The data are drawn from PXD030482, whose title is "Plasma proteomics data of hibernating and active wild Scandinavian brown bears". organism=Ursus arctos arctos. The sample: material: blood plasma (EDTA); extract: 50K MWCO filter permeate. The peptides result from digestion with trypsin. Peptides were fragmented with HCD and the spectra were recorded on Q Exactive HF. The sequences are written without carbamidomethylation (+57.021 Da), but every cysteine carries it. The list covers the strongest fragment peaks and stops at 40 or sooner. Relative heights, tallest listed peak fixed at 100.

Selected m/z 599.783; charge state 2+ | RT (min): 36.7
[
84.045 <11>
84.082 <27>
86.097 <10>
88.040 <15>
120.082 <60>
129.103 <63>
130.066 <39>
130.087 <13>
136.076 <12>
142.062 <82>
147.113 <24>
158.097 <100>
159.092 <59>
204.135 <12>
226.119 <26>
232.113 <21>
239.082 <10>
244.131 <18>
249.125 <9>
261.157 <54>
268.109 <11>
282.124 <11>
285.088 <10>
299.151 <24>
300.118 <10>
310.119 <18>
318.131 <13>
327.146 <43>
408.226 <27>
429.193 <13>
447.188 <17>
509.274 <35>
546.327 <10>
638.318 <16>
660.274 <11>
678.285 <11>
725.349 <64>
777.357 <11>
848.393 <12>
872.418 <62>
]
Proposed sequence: (+26)-NWFSETFNK
How sure: leaning, 70%
Could also be: anything else (doubtful, 30%)
Observed mass: 1197.551 Da
Ions assigned:
| m/z | ion |
|---|---|
| 725.35 | y6+ |
| 129.10 | y1-H2O+ |
| 872.42 | y7+ |
| 120.08 | imm. F |
| 159.09 | imm. W |
| 261.16 | y2+ |
| 327.15 | b2+ |
| 509.27 | y4+ |
| 84.08 | imm. K-NH3 |
| 408.23 | y3+ |
| 299.15 | a2+ |
| 147.11 | y1+ |
| 310.12 | b2-NH3+ |
| 244.13 | y2-NH3+ |
| 638.32 | y5+ |
| 130.09 | y1-NH3+ |
| 318.13 | internal-SET |
| 84.05 | imm. E-H2O |
| 300.12 | internal-SET-H2O |
| 249.13 | internal-TF |